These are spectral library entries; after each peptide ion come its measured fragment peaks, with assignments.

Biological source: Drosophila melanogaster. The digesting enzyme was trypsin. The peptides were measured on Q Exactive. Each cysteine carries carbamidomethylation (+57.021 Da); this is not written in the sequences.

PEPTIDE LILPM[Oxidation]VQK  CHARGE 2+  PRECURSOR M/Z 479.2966
> [101.070:0.13] <imm(Q)>
> [102.055:0.03]
> [110.071:0.22]
> [112.087:0.02]
> [119.049:0.02]
> [120.081:0.47]
> [127.087:0.07]
> [128.107:0.01]
> [130.086:0.07] <y1-NH3>
> [136.076:0.31]
> [143.118:0.06]
> [147.112:0.10] <y1>
> [155.081:0.08]
> [158.800:0.01]
> [165.102:0.01]
> [173.128:0.03]
> [173.286:0.01]
> [175.119:0.11]
> [181.097:0.02]
> [182.454:0.01]
> [183.148:0.03]
> [185.165:0.03]
> [187.144:0.02]
> [197.128:0.02]
> [199.180:1.00] <a2>
> [201.123:0.01]
> [211.143:0.03]
> [214.155:0.02]
> [219.149:0.29]
> [227.102:0.02]
> [227.175:0.56] <b2>
> [230.081:0.06]
> [231.113:0.06]
> [233.856:0.01]
> [243.099:0.02]
> [244.165:0.06]
> [245.095:0.07]
> [247.110:0.03]
> [247.142:0.04]
> [249.122:0.02]
> [249.159:0.02]
> [256.201:0.06]
> [257.160:0.02] <y2-H2O>
> [257.197:0.16]
> [258.146:0.03] <y2-NH3>
> [268.165:0.08]
> [275.172:0.03] <y2>
> [276.133:0.04]
> [277.669:0.02]
> [289.161:0.05]
> [300.149:0.02]
> [307.386:0.01]
> [310.169:0.03]
> [311.104:0.02]
> [311.145:0.20]
> [314.144:0.02]
> [324.158:0.02]
> [333.193:0.05]
> [339.238:0.02]
> [342.165:0.10]
> [342.551:0.02]
> [344.162:0.06] <internal-PM[Oxidation]V>
> [347.703:0.02]
> [366.211:0.06] <y6²⁺>
> [366.711:0.07]
> [373.207:0.11]
> [374.240:0.06] <y3>
> [375.200:0.04]
> [402.245:0.06]
> [408.224:0.02]
> [457.245:0.03] <internal-LPM[Oxidation]V>
> [470.261:0.68]
> [472.221:0.05] <internal-PM[Oxidation]VQ>
> [516.290:0.02]
> [522.284:0.02]
> [554.329:0.26] <y5-CH4SO>
> [565.304:0.02]
> [583.345:0.11]
> [592.271:0.12]
> [601.319:0.04]
> [615.404:0.02]
> [618.328:0.74] <y5>
> [636.832:0.04]
> [650.828:0.02]
> [667.415:0.24] <y6-CH4SO>
> [675.356:0.08]
> [680.328:0.05]
> [691.339:0.05]
> [694.380:0.21]
> [711.405:0.04]
> [731.414:0.37] <y6>
> [783.633:0.03]
> [788.441:0.03]
> [804.414:0.03]
> [845.483:0.06]
Confidence in the match: 90%

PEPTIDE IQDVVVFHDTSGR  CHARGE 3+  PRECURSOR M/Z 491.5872
> [101.017:0.03]
> [101.071:0.01] <imm(Q)>
> [103.055:0.03]
> [110.072:0.04] <imm(H)>
> [112.087:0.03] <imm(R-NH3)>
> [116.071:0.01]
> [120.081:1.00] <imm(F)>
> [129.066:0.02]
> [129.102:0.14]
> [130.087:0.06]
> [131.118:0.02]
> [136.076:0.10]
> [147.113:0.07]
> [157.134:0.04]
> [158.093:0.01] <y1-NH3>
> [173.128:0.04]
> [175.119:0.17] <y1>
> [177.102:0.03]
> [181.097:0.04]
> [183.149:0.03]
> [185.092:0.04]
> [185.165:0.02]
> [187.108:0.01]
> [191.118:0.24]
> [201.123:0.06]
> [203.103:0.05]
> [205.097:0.02]
> [209.092:0.03]
> [210.025:0.11]
> [211.180:0.01]
> [212.041:0.04]
> [215.102:0.09]
> [219.113:0.07]
> [226.118:0.03]
> [229.119:0.02]
> [234.145:0.06]
> [242.097:0.08]
> [244.166:0.02]
> [245.097:0.01]
> [262.118:0.04]
> [262.142:0.01]
> [277.117:0.02]
> [285.133:0.02]
> [288.202:0.02]
> [304.162:0.03]
> [313.186:0.02]
> [314.171:0.01] <internal-DVV>
> [336.656:0.02] <y6²⁺>
> [370.154:0.03]
> [371.197:0.04]
> [391.197:0.03]
> [392.234:0.02]
> [410.188:0.03] <y7²⁺>
> [420.219:0.02] <y4>
> [427.194:0.14]
> [432.256:0.02]
> [439.704:0.02]
> [444.282:0.10]
> [451.231:0.11]
> [460.237:0.02]
> [482.795:0.11]
> [487.180:0.02]
> [497.241:0.01]
> [509.259:0.02] <y9²⁺>
> [531.139:0.02]
> [535.247:0.04] <y5>
> [537.351:0.05]
> [552.215:0.01]
> [557.364:0.02]
> [561.298:0.02]
> [565.347:0.14]
> [566.333:0.02]
> [575.318:0.05]
> [592.291:0.01]
> [609.319:0.01]
> [636.418:0.05]
> [644.334:0.03]
> [658.407:0.03]
> [664.412:0.07]
> [672.306:0.05] <y6>
> [720.380:0.03]
> [721.358:0.02]
> [731.438:0.02]
> [741.397:0.10]
> [747.229:0.01]
> [757.475:0.03]
> [763.258:0.23]
> [764.259:0.44]
> [772.337:0.01]
> [773.345:0.07]
> [775.427:0.02]
> [781.357:0.03]
> [805.388:0.16]
> [819.370:0.09] <y7>
> [834.292:0.16]
> [835.296:0.29]
> [870.519:0.03]
> [918.433:0.02] <y8>
> [1017.493:0.02]
> [1219.630:0.03]
Confidence in the match: 98%

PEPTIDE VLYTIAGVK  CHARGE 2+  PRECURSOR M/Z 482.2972
> [101.071:0.06]
> [104.053:0.03]
> [120.081:0.38]
> [127.087:0.05]
> [129.102:0.12] <y1-H2O>
> [130.086:0.06] <y1-NH3>
> [133.043:0.06]
> [136.076:0.30] <imm(Y)>
> [141.103:0.03]
> [147.113:0.13] <y1>
> [155.081:0.06]
> [155.118:0.07]
> [157.134:0.03]
> [158.093:0.07]
> [169.097:0.14]
> [169.133:0.30]
> [173.092:0.07]
> [175.119:0.30]
> [180.102:0.10]
> [183.112:0.08]
> [185.165:1.00] <a2>
> [187.144:0.27]
> [197.092:0.17]
> [200.139:0.37]
> [213.160:0.31] <b2>
> [214.118:0.72]
> [215.139:0.06]
> [217.137:0.23]
> [228.134:0.12] <internal-AGV>
> [232.140:0.05]
> [235.107:0.07]
> [245.131:0.03]
> [249.159:0.04]
> [251.103:0.07]
> [262.151:0.04]
> [263.103:0.12]
> [265.118:0.05]
> [268.165:0.03]
> [271.176:0.03]
> [282.181:0.05]
> [288.203:0.09]
> [296.160:0.05]
> [303.202:0.13] <y3>
> [327.201:0.06]
> [360.191:0.06]
> [361.185:0.07]
> [371.239:0.08]
> [374.239:0.22] <y4>
> [374.722:0.09]
> [375.170:0.04]
> [387.270:0.12]
> [395.245:0.03]
> [399.208:0.06]
> [424.255:0.06]
> [470.308:0.04]
> [474.271:0.13]
> [486.304:0.03]
> [487.327:0.11] <y5>
> [487.781:0.07]
> [488.322:0.66]
> [498.280:0.15]
> [531.797:0.12]
> [544.329:0.03]
> [558.305:0.04]
> [566.815:0.22]
> [567.317:0.35]
> [571.355:0.54]
> [588.379:0.28]
> [603.308:0.17]
> [613.302:0.21]
> [617.346:0.03]
> [619.340:0.03]
> [623.858:0.07]
> [635.355:0.68]
> [659.377:0.03]
> [670.389:0.19]
> [684.439:0.69]
> [686.434:0.08]
> [702.379:0.21]
> [726.385:0.13]
> [733.422:0.06] <y7-H2O>
> [734.395:0.13]
> [748.440:0.50]
> [751.434:0.57] <y7>
> [752.438:0.98]
> [758.418:0.15]
> [781.454:0.04]
> [798.482:0.26]
> [809.454:0.22]
> [817.403:0.14]
> [827.438:0.18]
> [862.480:0.33]
> [864.511:0.10] <y8>
> [865.520:0.22]
> [873.447:0.40]
> [880.521:0.09]
> [970.457:0.03]
> [987.459:0.29]
> [1061.583:0.49]
> [1245.705:0.32]
Confidence in the match: 99%

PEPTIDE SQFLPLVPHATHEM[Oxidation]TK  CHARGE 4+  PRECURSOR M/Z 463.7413
> [103.054:0.04]
> [105.066:0.59]
> [105.085:0.02]
> [110.072:0.34] <imm(H)>
> [116.071:0.02] <y2-NH3²⁺>
> [120.081:1.00] <imm(F)>
> [126.055:0.02]
> [128.107:0.02]
> [129.067:0.02]
> [130.087:0.05] <y1-NH3>
> [136.040:0.03]
> [136.076:0.06]
> [143.118:0.03]
> [147.016:0.02]
> [147.112:0.04] <y1>
> [157.134:0.02]
> [159.112:0.02]
> [162.102:0.03]
> [164.034:0.07]
> [166.061:0.16]
> [167.056:0.05]
> [168.725:0.03]
> [175.119:0.09]
> [181.061:0.23]
> [183.149:0.49] <internal-LP-CO>
> [185.165:0.05]
> [198.087:0.02] <b2-H2O>
> [199.071:0.13] <b2-NH3>
> [199.180:0.05]
> [207.125:0.09] <internal-PH-CO>
> [209.102:0.05] <internal-HA>
> [211.144:0.83] <internal-LP>
> [216.098:0.59] <b2>
> [219.149:0.12]
> [229.118:0.04]
> [231.613:0.02]
> [233.165:0.57] <internal-FL-CO>
> [235.119:0.48] <internal-PH>
> [247.143:0.05]
> [248.161:0.04] <y2>
> [257.197:0.16]
> [258.667:0.03]
> [261.160:0.09] <internal-FL>
> [310.213:0.10] <internal-PLV>
> [312.178:0.05]
> [324.228:0.03] <internal-LPL>
> [333.100:0.03]
> [345.157:0.03] <b3-H2O>
> [346.140:0.03] <b3-NH3>
> [356.501:0.07] <y9³⁺>
> [359.027:0.18]
> [363.167:0.22] <b3>
> [430.089:0.36]
> [432.235:0.03]
> [438.571:0.03]
> [446.119:0.06]
> [453.724:0.07]
> [459.569:0.33] <y12³⁺>
> [461.218:0.05]
> [476.259:0.05] <b4>
> [476.719:0.04] <y8-H2O²⁺>
> [487.229:0.02]
> [490.717:0.13]
> [493.746:0.04]
> [503.756:0.03]
> [526.254:0.02]
> [529.346:0.05]
> [534.249:0.79] <y9²⁺>
> [565.290:0.13]
> [583.784:0.09] <y10²⁺>
> [597.305:0.04]
> [640.330:0.04] <y11²⁺>
> [656.851:0.04] <y12-CH4SO²⁺>
> [661.300:0.13] <y5>
> [678.373:0.26]
> [688.849:0.07] <y12²⁺>
> [698.343:0.07] <y6-CH4SO>
> [719.050:0.60]
> [769.383:0.10] <y7-CH4SO>
> [800.895:0.04]
> [833.384:0.30] <y7>
> [970.438:0.69] <y8>
> [1003.489:0.59] <y9-CH4SO>
> [1049.483:0.30] <y9-H2O>
> [1067.489:0.24] <y9>
> [1378.699:0.46]
Confidence in the match: 99%

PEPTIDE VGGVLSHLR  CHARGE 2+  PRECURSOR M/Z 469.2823
> [102.056:0.09]
> [110.071:0.59] <imm(H)>
> [120.081:1.00]
> [129.102:0.86] <a2>
> [130.086:0.25]
> [136.075:0.61]
> [141.066:0.10]
> [145.850:0.09]
> [147.113:0.33]
> [157.096:0.19] <b2>
> [157.133:0.21]
> [159.092:0.21]
> [159.112:0.13]
> [167.904:0.11]
> [170.060:0.27]
> [172.508:0.09]
> [173.128:0.20]
> [175.119:0.54] <y1>
> [214.118:0.54] <b3>
> [231.113:0.14]
> [285.192:0.15] <a4>
> [294.182:0.19]
> [313.188:0.15] <b4>
> [348.998:0.14]
> [397.190:0.24]
> [420.250:0.55]
> [462.273:0.16]
> [512.291:0.62] <y4>
> [542.332:0.19]
> [625.375:0.67] <y5>
> [782.469:0.17]
> [838.479:0.28] <y8>
> [839.488:0.73]
Confidence in the match: 99%

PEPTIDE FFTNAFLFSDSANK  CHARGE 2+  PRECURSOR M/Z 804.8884
> [102.055:0.02]
> [108.988:0.02]
> [120.081:1.00] <imm(F)>
> [121.336:0.02]
> [129.103:0.11] <y1-H2O>
> [136.076:0.17]
> [141.335:0.02]
> [147.112:0.03] <y1>
> [159.091:0.03]
> [175.119:0.02]
> [176.106:0.03]
> [183.150:0.03]
> [198.088:0.02] <internal-TN-H2O>
> [199.180:0.03]
> [201.123:0.04]
> [206.131:0.02]
> [216.097:0.13] <internal-TN>
> [227.176:0.03]
> [229.120:0.02]
> [241.211:0.02]
> [249.124:0.05] <internal-FT>
> [256.176:0.02]
> [261.157:0.14] <y2>
> [267.149:0.65] <a2>
> [287.135:0.19] <internal-TNA>
> [295.143:0.29] <b2>
> [305.159:0.02]
> [332.195:0.04] <y3>
> [333.156:0.09] <internal-NAF>
> [334.155:0.03]
> [363.169:0.03]
> [384.846:0.02]
> [389.182:0.06]
> [396.190:0.05] <b3>
> [419.222:0.20] <y4>
> [434.206:0.05]
> [465.210:0.04]
> [493.215:0.04] <b4-NH3>
> [515.259:0.03]
> [518.245:0.03]
> [534.254:0.05] <y5>
> [536.248:0.08]
> [563.258:0.03] <b5-H2O>
> [564.250:0.03] <b5-NH3>
> [581.269:0.05] <b5>
> [621.284:0.34] <y6>
> [728.346:0.04] <b6>
> [768.351:0.63] <y7>
> [773.420:0.04]
> [824.404:0.05] <b7-NH3>
> [837.517:0.20]
> [881.434:0.38] <y8>
> [882.425:0.15]
> [1028.509:0.72] <y9>
> [1032.489:0.05]
> [1075.563:0.04]
> [1099.525:0.16] <y10>
> [1100.542:0.05]
> [1213.570:0.22] <y11>
> [1314.621:0.36] <y12>
Confidence in the match: 99%